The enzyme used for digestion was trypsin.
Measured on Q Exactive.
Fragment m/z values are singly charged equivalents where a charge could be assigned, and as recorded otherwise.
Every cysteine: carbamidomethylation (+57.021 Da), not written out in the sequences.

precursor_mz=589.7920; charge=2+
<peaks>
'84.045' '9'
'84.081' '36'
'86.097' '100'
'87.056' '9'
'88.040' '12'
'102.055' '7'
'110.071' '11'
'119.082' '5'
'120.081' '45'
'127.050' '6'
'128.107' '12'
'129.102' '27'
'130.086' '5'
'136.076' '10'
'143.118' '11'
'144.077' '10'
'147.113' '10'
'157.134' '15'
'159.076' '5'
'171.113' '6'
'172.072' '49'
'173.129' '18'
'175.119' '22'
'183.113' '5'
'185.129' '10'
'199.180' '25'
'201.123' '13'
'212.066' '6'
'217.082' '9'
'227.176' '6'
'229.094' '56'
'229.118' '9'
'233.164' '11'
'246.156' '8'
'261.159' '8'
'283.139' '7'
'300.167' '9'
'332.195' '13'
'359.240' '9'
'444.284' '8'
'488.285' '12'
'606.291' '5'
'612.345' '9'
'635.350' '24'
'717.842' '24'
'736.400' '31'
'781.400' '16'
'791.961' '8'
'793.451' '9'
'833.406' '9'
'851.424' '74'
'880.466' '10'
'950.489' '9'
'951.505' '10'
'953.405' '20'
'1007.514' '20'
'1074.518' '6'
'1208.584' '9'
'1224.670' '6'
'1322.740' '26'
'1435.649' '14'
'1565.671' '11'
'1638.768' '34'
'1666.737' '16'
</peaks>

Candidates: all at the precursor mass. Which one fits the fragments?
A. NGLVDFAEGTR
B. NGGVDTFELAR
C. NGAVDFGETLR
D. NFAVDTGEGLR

The answer is B.

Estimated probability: 99%
Fragment ions:
86.097 imm L/I
851.424 y7
229.094 b3
172.072 b2
120.081 imm F
736.400 y6
635.350 y5
175.119 y1
1007.514 y9
157.134 int(LA-CO)
488.285 y4
88.040 imm D
144.077 a2
185.129 int(LA)
217.082 int(DT)
87.056 a1
359.240 y3
833.406 y7-H2O
950.489 y8
84.045 imm E-H2O
246.156 y2
102.055 imm E
212.066 b3-NH3